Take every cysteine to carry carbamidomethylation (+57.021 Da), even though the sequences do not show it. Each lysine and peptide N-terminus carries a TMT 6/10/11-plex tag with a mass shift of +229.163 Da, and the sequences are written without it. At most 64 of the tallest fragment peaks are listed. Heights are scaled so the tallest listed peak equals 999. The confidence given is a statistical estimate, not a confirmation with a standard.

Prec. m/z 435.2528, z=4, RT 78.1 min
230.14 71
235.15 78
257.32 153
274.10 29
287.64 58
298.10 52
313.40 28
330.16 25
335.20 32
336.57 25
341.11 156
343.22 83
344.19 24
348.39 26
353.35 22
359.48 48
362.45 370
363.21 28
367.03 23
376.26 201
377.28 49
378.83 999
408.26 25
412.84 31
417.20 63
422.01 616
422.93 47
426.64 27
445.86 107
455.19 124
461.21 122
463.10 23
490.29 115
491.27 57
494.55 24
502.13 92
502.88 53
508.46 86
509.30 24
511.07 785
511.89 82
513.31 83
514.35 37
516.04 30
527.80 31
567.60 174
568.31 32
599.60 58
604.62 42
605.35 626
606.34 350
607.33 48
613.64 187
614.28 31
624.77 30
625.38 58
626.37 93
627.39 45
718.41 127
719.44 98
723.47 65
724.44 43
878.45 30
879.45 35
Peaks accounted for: [(376.26, "y1 +K"), (513.31, "y2 +H"), (257.32, "y2++"), (626.37, "y3 +I"), (723.47, "y4 +P"), (362.45, "y4++"), (511.07, "y6++ +CH"), (341.11, "y6+++"), (567.60, "y7++ +L"), (378.83, "y7+++"), (624.77, "y8++ +D"), (343.22, "b1 +L"), (490.29, "b2 +F"), (605.35, "b3 +D"), (718.41, "b4 +L"), (878.45, "b5 +C"), (508.46, "b6++ +H"), (613.64, "b8++ +PI"), (455.19, "b9+++ +H"), (377.28, "y1 13C"), (514.35, "y2 13C"), (627.39, "y3 13C")]
Sequences that fit:
- LFDLCHPIHK | 99%
Chemical formula: C75[13C]8H130N18[15N]2O18S
Matched intensity: 62%
Bonds covered: 9 of 9
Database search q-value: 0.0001
Protein: Structural maintenance of chromosomes protein 1B (SMC1B, Q8NDV3)
Position in protein: 519-528
Stretches of unproven order: none

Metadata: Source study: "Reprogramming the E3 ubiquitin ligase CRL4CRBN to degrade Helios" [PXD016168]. Source species: Homo sapiens. Experimental condition: run type: fraction series; strain: Jurkat; material: cells; health: T-cell acute lymphoblastic leukemia cell line; time: 4 hours; tmt channels: vehicle (DMSO) x3, ALV1 1 µM, ALV2 1 µM; fraction: 3. Peptides were produced with trypsin as the protease. Run on Orbitrap Fusion Lumos, fragmented with CID. The fragment scans are low resolution (about ±0.5 m/z).